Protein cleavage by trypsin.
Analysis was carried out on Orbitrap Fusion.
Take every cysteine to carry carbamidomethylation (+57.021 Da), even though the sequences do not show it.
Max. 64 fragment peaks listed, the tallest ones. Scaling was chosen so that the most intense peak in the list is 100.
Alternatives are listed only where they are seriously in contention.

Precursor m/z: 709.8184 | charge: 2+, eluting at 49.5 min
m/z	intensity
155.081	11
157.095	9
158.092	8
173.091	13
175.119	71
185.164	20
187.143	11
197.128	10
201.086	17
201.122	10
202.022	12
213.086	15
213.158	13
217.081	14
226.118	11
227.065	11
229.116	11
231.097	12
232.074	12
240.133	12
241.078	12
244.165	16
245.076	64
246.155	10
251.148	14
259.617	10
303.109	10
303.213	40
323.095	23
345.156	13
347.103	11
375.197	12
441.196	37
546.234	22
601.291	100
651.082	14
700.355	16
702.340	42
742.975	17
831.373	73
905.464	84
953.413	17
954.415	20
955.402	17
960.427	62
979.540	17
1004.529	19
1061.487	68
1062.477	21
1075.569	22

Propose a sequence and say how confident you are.
EDLTEETPEAER
Posterior probability: 99%
Not ruled out: none close

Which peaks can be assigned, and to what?
175.119 y1 | 375.197 y3 | 601.291 y5 | 702.340 y6 | 831.373 y7 | 960.427 y8 | 245.076 b2 | 158.092 y1-NH3 | 227.065 b2-H2O | 441.196 b4-H2O | 217.081 a2 | 173.091 internal EA-CO | 201.086 internal EA | 201.122 internal DL-CO | 213.086 internal TE-H2O | 229.116 internal DL | 231.097 internal TE

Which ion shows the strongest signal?
m/z 601.291 is identified as y5, representing the last 5 residues (PEAER), charge 1+.